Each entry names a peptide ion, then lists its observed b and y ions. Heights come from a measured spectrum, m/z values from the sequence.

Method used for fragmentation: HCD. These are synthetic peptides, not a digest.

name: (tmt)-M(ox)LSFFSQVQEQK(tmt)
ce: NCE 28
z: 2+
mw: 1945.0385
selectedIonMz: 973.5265
masses: [376.276, 377.206, 490.290, 504.334, 577.322, 633.377, 724.390, 761.435, 860.504, 871.459, 988.562, 1075.594, 1086.549, 1185.618, 1222.663, 1369.731, 1456.763, 1569.847]
heights: [100, 58, 47, 84, 31, 43, 32, 80, 53, 43, 30, 58, 20, 23, 38, 27, 26, 11]
ann: ["y1+", "b1+", "b2+", "y2+", "b3+", "y3+", "b4+", "y4+", "y5+", "b5+", "y6+", "y7+", "b7+", "b8+", "y8+", "y9+", "y10+", "y11+"]

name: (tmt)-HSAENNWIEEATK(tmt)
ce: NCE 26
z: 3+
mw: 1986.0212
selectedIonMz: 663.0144
masses: [239.165, 263.153, 327.674, 367.229, 376.276, 384.696, 441.717, 454.261, 477.323, 525.298, 534.757, 548.361, 591.299, 654.341, 655.820]
heights: [2, 3, 9, 13, 49, 33, 100, 10, 70, 13, 54, 57, 5, 16, 6]
ann: ["y2++", "b3++", "b4++", "b1+", "y1+", "b5++", "b6++", "b2+", "y2+", "b3+", "b7++", "y3+", "b8++", "b4+", "b9++"]

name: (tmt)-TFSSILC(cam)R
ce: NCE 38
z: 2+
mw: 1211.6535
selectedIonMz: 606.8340
masses: [175.119, 331.218, 335.150, 448.234, 478.286, 561.318, 565.318, 648.350, 652.350, 735.382, 765.434, 878.518, 882.450, 1038.549]
heights: [100, 45, 16, 11, 16, 45, 23, 11, 93, 24, 89, 45, 38, 14]
ann: ["y1+", "b1+", "y2+", "y3+", "b2+", "y4+", "b3+", "y5+", "b4+", "y6+", "b5+", "b6+", "y7+", "b7+"]

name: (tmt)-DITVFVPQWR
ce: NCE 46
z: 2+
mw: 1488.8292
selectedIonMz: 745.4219
masses: [175.119, 345.197, 361.198, 458.281, 489.257, 559.329, 586.310, 658.397, 685.378, 805.466, 832.446, 904.534, 931.515, 1032.562, 1145.647]
heights: [44, 100, 12, 32, 3, 76, 28, 60, 6, 35, 6, 5, 4, 4, 8]
ann: ["y1+", "b1+", "y2+", "b2+", "y3+", "b3+", "y4+", "b4+", "y5+", "b5+", "y6+", "b6+", "y7+", "y8+", "y9+"]

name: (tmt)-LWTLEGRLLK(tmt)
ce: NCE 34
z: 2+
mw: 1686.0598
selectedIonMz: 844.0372
masses: [343.254, 376.276, 408.287, 489.360, 529.334, 543.319, 599.861, 602.444, 630.381, 656.403, 672.914, 743.465, 815.566, 872.508, 944.609, 1057.693, 1085.630, 1158.741, 1311.799, 1344.820]
heights: [100, 70, 14, 18, 38, 6, 8, 12, 24, 22, 18, 18, 58, 36, 14, 10, 6, 24, 8, 30]
ann: ["b1+", "y1+", "y5++", "y2+", "b2+", "b7++", "b8++", "y3+", "b3+", "b9++", "y9++", "b4+", "y5+", "b5+", "y6+", "y7+", "b7+", "y8+", "b9+", "y9+"]

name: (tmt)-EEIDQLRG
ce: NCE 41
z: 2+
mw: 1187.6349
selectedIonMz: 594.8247
masses: [232.140, 345.224, 359.213, 473.283, 488.255, 588.310, 601.339, 701.394, 716.366, 830.437, 844.425, 957.509]
heights: [8, 8, 23, 91, 61, 8, 29, 15, 100, 25, 47, 8]
ann: ["y2+", "y3+", "b1+", "y4+", "b2+", "y5+", "b3+", "y6+", "b4+", "y7+", "b5+", "b6+"]

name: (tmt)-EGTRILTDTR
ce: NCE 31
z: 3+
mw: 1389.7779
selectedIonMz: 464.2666
masses: [175.119, 276.167, 337.195, 359.213, 450.279, 492.241, 500.803, 516.793, 517.282, 558.317, 605.325, 608.840, 718.409]
heights: [3, 65, 4, 1, 2, 2, 1, 1, 1, 100, 2, 2, 2]
ann: ["y1+", "y2+", "b4++", "b1+", "b6++", "y4+", "b7++", "y9++", "b3+", "b8++", "y5+", "b9++", "y6+"]

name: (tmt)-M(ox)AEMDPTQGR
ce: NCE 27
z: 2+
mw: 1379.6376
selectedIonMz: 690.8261
masses: [175.119, 377.206, 558.299, 577.285, 673.326, 708.326, 804.367, 823.353, 933.409, 1004.447, 1021.453]
heights: [1, 3, 100, 2, 1, 1, 2, 67, 1, 3, 1]
ann: ["y1+", "b1+", "y5+", "b3+", "y6+", "b4+", "y7+", "b5+", "y8+", "y9+", "b7+"]

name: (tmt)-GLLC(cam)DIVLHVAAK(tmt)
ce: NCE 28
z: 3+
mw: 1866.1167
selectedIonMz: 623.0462
masses: [376.276, 377.742, 400.276, 434.284, 447.313, 483.819, 513.360, 518.350, 540.361, 617.418, 625.860, 675.394, 710.913, 746.431, 754.477, 788.417, 867.561, 901.501, 1000.570, 1113.654]
heights: [14, 46, 2, 16, 28, 5, 3, 100, 15, 60, 87, 53, 19, 5, 21, 18, 5, 13, 18, 26]
ann: ["y1+", "y5++", "b2+", "y6++", "y2+", "y7++", "b3+", "y3+", "y8++", "y4+", "b9++", "b10++", "b11++", "b12++", "y5+", "b5+", "y6+", "b6+", "b7+", "b8+"]

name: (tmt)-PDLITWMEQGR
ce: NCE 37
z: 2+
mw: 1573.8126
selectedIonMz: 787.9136
masses: [175.119, 232.140, 327.223, 360.199, 442.250, 489.242, 555.334, 620.282, 668.418, 769.466, 806.361, 907.409, 955.545, 1020.493, 1086.586, 1133.577, 1215.628, 1248.604, 1343.687, 1400.708]
heights: [21, 8, 1, 37, 100, 7, 36, 9, 32, 31, 11, 20, 14, 14, 9, 39, 9, 6, 1, 7]
ann: ["y1+", "y2+", "b1+", "y3+", "b2+", "y4+", "b3+", "y5+", "b4+", "b5+", "y6+", "y7+", "b6+", "y8+", "b7+", "y9+", "b8+", "y10+", "b9+", "b10+"]

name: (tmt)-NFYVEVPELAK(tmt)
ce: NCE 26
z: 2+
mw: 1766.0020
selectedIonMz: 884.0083
masses: [344.213, 376.276, 447.313, 491.282, 560.397, 654.345, 689.440, 753.413, 786.492, 882.456, 885.561, 981.524, 1014.603, 1113.672, 1207.620, 1276.735, 1320.704, 1391.741, 1423.803]
heights: [18, 21, 12, 24, 14, 27, 2, 26, 100, 37, 19, 65, 21, 13, 5, 10, 3, 4, 6]
ann: ["b1+", "y1+", "y2+", "b2+", "y3+", "b3+", "y4+", "b4+", "y5+", "b5+", "y6+", "b6+", "y7+", "y8+", "b8+", "y9+", "b9+", "b10+", "y10+"]